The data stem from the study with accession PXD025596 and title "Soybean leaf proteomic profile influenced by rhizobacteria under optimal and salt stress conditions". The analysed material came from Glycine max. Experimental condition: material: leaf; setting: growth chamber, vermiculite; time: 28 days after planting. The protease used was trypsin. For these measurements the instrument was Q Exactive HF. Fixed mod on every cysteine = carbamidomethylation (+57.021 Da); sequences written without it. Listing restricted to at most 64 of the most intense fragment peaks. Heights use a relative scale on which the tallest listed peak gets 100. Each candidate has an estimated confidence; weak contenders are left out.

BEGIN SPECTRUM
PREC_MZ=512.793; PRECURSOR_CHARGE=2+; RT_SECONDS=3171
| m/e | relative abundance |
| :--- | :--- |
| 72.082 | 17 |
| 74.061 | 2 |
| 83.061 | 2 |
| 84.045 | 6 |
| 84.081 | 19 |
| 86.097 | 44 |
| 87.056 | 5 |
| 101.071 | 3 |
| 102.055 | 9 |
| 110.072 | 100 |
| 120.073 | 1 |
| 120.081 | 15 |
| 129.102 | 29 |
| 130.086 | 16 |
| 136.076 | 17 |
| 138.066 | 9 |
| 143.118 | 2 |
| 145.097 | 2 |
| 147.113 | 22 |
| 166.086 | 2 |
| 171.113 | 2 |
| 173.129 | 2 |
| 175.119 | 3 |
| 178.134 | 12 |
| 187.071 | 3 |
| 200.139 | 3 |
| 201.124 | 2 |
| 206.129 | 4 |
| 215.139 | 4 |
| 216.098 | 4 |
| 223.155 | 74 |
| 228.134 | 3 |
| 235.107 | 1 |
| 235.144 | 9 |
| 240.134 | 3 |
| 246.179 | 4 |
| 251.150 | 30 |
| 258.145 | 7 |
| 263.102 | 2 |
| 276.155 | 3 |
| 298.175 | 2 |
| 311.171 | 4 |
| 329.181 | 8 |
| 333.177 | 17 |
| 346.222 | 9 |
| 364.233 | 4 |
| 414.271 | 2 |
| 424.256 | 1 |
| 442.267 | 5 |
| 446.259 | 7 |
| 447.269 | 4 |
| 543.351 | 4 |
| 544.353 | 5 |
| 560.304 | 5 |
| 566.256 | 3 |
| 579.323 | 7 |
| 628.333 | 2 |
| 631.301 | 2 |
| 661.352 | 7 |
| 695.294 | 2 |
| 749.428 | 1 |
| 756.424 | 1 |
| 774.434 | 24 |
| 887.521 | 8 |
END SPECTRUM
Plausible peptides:
1) HILTNIGEK: very high, 99%
Theoretical neutral mass: 1023.5713 Da; Share of listed intensity explained: 79%; Bonds covered: 8 of 8; Order not shown by the fragments: none
Explained peaks: 147.11 is y1; 276.16 is y2; 333.18 is y3; 446.26 is y4; 560.30 is y5; 661.35 is y6; 774.43 is y7; 887.52 is y8; 251.15 is b2; 364.23 is b3; 579.32 is b5; 749.43 is b7; 129.10 is y1-H2O; 130.09 is y1-NH3; 258.15 is y2-H2O; 756.42 is y7-H2O; 346.22 is b3-H2O; 447.27 is b4-H2O; 223.16 is a2; 143.12 is IG-CO internal; 171.11 is IG internal; 187.07 is GE internal; 200.14 is NI-CO internal; 215.14 is LT internal; 216.10 is TN internal; 228.13 is NI internal; 311.17 is LTN-H2O internal; 329.18 is LTN internal; 442.27 is ILTN internal; 74.06 is imm(T); 84.05 is imm(E-H2O); 84.08 is imm(K-NH3); 86.10 is imm(L/I); 87.06 is imm(N); 102.06 is imm(E); 110.07 is imm(H)